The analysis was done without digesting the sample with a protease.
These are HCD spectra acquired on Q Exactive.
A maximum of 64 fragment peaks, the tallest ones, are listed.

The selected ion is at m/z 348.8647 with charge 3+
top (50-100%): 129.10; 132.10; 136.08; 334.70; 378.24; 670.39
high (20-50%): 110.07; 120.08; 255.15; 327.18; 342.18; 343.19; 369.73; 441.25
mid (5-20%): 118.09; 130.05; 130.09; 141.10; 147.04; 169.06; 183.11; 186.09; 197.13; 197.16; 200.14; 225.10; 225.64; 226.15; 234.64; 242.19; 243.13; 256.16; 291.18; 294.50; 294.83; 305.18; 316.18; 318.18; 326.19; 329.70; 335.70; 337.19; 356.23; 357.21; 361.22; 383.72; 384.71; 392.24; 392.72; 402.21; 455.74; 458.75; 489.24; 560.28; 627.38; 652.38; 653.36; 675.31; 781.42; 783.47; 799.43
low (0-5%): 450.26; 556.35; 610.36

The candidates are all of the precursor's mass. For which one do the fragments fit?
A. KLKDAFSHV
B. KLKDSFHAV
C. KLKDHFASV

Answer: A
Ion matches (b and y): 10 for A, 7 for B and 6 for C.

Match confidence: 99%
Marked peaks: y1 118.09, y2 255.15, y3 342.18, y4 489.24, y5 560.28, y6 675.31, y7(2+) 402.21, y8(2+) 458.75, b2 242.19, b5 556.35, b4-17(2+) 234.64, b8-17(2+) 455.74, p-17(3+) 343.19, H immonium 110.07, F immonium 120.08